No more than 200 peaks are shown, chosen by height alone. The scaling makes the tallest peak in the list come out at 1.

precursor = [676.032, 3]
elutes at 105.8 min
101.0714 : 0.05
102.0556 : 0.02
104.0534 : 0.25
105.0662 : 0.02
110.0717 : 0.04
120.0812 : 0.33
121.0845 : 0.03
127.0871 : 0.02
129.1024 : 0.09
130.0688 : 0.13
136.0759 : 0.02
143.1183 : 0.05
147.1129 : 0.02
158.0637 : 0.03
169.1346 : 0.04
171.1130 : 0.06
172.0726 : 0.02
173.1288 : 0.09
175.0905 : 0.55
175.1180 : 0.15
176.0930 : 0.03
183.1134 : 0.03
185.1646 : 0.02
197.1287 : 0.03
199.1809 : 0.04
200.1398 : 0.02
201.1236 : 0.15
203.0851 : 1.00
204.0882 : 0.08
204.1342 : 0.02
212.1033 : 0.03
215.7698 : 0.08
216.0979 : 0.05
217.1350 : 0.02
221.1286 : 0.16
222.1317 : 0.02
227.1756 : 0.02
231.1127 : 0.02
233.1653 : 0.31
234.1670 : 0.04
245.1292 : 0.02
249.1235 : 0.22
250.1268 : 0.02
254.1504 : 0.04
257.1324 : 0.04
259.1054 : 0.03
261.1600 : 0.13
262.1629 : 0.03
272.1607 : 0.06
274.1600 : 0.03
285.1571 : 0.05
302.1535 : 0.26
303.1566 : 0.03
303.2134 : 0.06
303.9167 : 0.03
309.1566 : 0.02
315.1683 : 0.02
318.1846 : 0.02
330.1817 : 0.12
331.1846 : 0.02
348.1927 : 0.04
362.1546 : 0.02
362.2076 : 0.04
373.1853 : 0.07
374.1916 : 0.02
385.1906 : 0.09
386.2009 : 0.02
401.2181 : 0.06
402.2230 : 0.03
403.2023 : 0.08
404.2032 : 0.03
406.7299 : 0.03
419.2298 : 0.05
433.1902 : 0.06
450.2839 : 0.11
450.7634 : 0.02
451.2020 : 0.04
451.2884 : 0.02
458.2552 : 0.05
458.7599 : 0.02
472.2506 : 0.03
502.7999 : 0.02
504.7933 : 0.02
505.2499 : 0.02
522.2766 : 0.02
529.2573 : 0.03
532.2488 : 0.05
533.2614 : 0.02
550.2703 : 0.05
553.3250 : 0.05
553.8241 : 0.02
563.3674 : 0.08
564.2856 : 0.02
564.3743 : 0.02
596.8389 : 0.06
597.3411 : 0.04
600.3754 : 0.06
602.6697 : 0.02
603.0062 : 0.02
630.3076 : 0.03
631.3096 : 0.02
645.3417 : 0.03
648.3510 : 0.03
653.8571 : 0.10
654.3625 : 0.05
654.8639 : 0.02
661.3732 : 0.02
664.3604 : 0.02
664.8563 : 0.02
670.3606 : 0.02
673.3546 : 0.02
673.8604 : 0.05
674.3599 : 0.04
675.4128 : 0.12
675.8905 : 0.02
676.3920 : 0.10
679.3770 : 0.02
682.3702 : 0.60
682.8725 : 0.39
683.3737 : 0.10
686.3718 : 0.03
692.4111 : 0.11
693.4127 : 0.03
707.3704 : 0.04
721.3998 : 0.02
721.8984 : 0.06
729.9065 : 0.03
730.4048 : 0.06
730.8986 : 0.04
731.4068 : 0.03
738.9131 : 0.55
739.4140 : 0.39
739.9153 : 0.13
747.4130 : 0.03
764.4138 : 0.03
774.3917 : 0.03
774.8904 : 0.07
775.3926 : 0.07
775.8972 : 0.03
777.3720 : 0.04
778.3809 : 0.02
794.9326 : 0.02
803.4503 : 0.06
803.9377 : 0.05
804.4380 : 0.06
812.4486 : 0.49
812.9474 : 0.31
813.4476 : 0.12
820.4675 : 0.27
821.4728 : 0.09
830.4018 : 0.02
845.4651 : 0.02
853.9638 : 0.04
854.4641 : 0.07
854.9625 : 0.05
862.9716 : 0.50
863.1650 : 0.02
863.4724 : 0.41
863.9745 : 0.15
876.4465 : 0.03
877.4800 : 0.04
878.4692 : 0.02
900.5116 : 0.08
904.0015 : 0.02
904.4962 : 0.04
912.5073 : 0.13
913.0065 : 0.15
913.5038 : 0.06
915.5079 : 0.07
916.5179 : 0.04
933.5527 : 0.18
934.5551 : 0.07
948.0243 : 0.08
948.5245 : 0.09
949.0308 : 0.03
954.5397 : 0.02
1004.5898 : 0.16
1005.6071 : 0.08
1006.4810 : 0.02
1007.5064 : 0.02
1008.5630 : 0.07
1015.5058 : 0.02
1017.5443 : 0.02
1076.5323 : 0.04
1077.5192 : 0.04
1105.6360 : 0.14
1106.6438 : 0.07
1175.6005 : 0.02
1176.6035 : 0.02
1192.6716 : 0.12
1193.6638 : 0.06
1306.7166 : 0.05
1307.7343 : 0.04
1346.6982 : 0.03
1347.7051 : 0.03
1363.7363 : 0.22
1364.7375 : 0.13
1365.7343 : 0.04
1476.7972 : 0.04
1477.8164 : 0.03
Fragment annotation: y1 +R (175.1180); y2 +K (303.2134); y3 +F (450.2839); y4 +L (563.3674); y5 +E (692.4111); y6 +Q (820.4675); y7 +I (933.5527); y8 +A (1004.5898); y8(2+) (502.7999); y9 +T (1105.6360); y9(2+) (553.3250); y10 +S (1192.6716); y10(2+) (596.8389); y11 +N (1306.7166); y11(2+) (653.8571); y12 +G (1363.7363); y12(2+) (682.3702); y13(2+) +I (738.9131); y14(2+) +F (812.4486); y15(2+) +T (862.9716); y16(2+) +V (912.5073); y17(2+) +A (948.0243); b2 +MA (203.0851); b3 +V (302.1535); b4 +T (403.2023); b5 +F (550.2703); y3-NH3(2+) (217.1350); y12-NH3 (1346.6982); y12-NH3(2+) (673.8604); y13-H2O(2+) (729.9065); y13-NH3(2+) (730.4048); y14-NH3(2+) (803.9377); y15-H2O(2+) (853.9638); y15-NH3(2+) (854.4641); b4-H2O (385.1906); b6-H2O (645.3417); a2 (175.0905); a3 (274.1600); a5 (522.2766); precursor-NH3(3+) (670.3606); internal AV-CO (143.1183); internal AV (171.1130); internal GN (172.0726); internal VT-CO (173.1288); internal VT-H2O (183.1134); internal VT (201.1236); internal TF-CO (221.1286); internal TF-H2O (231.1127); internal TF (249.1235); internal AVT-H2O (254.1504); internal GNS (259.1054); internal AVT (272.1607); internal IGN (285.1571); internal TFI (362.2076); internal AVTF (419.2298); Q immonium (101.0714); E immonium (102.0556); M immonium (104.0534); F immonium (120.0812); F immonium iso1 (121.0845); a2 iso1 (176.0930); b2 iso1 (204.0882); internal TF-CO iso1 (222.1317); internal TF iso1 (250.1268); b3 iso1 (303.1566); b4 iso1 (404.2032); y3 iso1 (451.2884); y9(2+) iso1 (553.8241); y4 iso1 (564.3743); y10(2+) iso1 (597.3411); y11(2+) iso1 (654.3625); y11(2+) iso2 (654.8639); y12-NH3(2+) iso1 (674.3599); y12(2+) iso1 (682.8725); y12(2+) iso2 (683.3737); y5 iso1 (693.4127); y13(2+) iso1 (739.4140); y13(2+) iso2 (739.9153); y14-NH3(2+) iso1 (804.4380); y14(2+) iso1 (812.9474); y14(2+) iso2 (813.4476); y6 iso1 (821.4728); y15-NH3(2+) iso1 (854.9625); y15(2+) iso1 (863.4724); y15(2+) iso2 (863.9745); y16(2+) iso1 (913.0065); y16(2+) iso2 (913.5038); y7 iso1 (934.5551); y17(2+) iso1 (948.5245); y17(2+) iso2 (949.0308); y9 iso1 (1106.6438); y12-NH3 iso1 (1347.7051); y12 iso1 (1364.7375); y12 iso2 (1365.7343)
Proposed sequence: MAVTFIGNSTAIQELFKR
Posterior probability: 99%
Lower-ranked matches: none
PTMs: none
Share of listed intensity explained: 73%
Cleavages seen: 17 of 17
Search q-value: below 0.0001
From protein: Tubulin beta-5 chain (Tubb5, P99024)
Position in protein: 363-380
Organism: Mus musculus
Order taken from the database: none
Likely interfering peptide: FLSQPFQVAEVFTGHMGK, charge 3, m/z 675.01; its peaks: y1 (147.1129); y2 (204.1342); b2 (261.1600); b3 (348.1927); y5 (529.2573); y6 (630.3076); y7 (777.3720); y8 (876.4465)

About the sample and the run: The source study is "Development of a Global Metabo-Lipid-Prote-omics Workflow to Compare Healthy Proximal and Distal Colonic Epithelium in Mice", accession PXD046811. The sample derives from Mus musculus. Sample details: genotype: wild type; health: healthy. The enzyme used for digestion was trypsin. Instrument: Q Exactive HF-X (fragmentation by HCD).